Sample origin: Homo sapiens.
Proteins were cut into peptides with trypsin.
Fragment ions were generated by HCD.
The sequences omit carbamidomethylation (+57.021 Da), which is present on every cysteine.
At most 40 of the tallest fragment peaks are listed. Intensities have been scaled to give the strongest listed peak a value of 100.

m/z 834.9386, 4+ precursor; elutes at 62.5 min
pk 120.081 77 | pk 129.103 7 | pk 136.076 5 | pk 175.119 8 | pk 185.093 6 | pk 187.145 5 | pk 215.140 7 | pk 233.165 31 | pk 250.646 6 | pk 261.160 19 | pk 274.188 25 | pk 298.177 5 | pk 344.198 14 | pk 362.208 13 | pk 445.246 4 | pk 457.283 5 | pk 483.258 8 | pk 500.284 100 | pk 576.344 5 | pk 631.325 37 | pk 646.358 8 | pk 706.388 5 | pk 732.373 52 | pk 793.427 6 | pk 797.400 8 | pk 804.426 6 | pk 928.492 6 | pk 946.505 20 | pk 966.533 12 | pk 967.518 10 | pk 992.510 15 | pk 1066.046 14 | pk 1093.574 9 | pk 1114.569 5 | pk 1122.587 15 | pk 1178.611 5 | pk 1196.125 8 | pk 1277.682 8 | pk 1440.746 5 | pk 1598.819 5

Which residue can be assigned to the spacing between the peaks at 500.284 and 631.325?
Taking the difference yields 131.041, in agreement with methionine (M), residue mass 131.040.

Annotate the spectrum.
120.081 (imm(F)), 136.076 (imm(Y)), 175.119 (y1), 187.145 (internal IT-28), 215.140 (internal IT), 233.165 (a2), 250.646 (y4^2), 261.160 (b2), 274.188 (y2), 344.198 (b3-18), 362.208 (b3), 457.283 (b4-18), 483.258 (y4-17), 500.284 (y4), 576.344 (b5), 631.325 (y5), 732.373 (y6), 797.400 (y13-17^2), 928.492 (y8-18), 946.505 (y8), 966.533 (b8), 992.510 (b17^2), 1066.046 (b18^2), 1093.574 (y9), 1122.587 (b19^2), 1178.611 (b10), 1196.125 (b20^2), 1277.682 (b11), 1440.746 (b12), 1598.819 (b14)

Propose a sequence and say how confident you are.
1. FITLTFKDPDVYSAKQEFLFLTTMPEVR | confident

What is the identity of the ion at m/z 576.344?
m/z 576.344 corresponds to b5, i.e. the first 5 residues (FITLT), charge 1+.